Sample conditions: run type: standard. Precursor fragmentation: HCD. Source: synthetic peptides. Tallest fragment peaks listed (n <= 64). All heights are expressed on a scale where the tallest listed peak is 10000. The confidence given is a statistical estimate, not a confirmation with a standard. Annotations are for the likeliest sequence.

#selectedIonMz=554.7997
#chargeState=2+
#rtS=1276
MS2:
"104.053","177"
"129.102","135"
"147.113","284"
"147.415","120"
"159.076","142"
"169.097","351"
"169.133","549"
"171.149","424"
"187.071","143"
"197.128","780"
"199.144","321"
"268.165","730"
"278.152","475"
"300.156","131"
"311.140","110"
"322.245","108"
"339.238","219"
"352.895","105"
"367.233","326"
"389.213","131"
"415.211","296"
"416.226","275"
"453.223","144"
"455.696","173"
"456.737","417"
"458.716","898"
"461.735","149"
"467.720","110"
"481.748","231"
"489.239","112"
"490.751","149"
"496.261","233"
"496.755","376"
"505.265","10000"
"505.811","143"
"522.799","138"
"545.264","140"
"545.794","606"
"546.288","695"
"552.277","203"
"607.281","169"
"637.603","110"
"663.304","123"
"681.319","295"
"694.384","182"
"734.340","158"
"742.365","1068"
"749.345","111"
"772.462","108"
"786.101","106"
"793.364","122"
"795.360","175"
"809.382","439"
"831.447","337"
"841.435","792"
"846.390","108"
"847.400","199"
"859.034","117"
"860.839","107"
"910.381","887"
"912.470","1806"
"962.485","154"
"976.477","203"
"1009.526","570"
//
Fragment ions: {"104.053": "M immonium", "129.102": "y1-H2O+", "147.113": "y1+", "169.097": "int(PA)", "169.133": "a2+", "197.128": "b2+", "268.165": "b3+", "278.152": "y2+", "339.238": "a4+", "367.233": "b4+", "415.211": "y3+", "416.226": "b8++", "456.737": "y8++", "481.748": "b9++", "496.755": "y9-NH3++", "505.265": "y9++", "545.794": "precursor-H2O++", "546.288": "precursor-NH3++", "694.384": "b7+", "742.365": "y6+", "831.447": "b8+", "841.435": "y7+", "912.470": "y8+", "962.485": "b9+", "1009.526": "y9+"}
Top candidate: VPAVNNVHMK
Probability: 99%
Next best: none found
PTMs: none
Molecular formula: C48H81N15O13S
Calculated monoisotopic mass: 1107.5859 Da
Intensity explained: 74%
Neutral mass: 1107.585 Da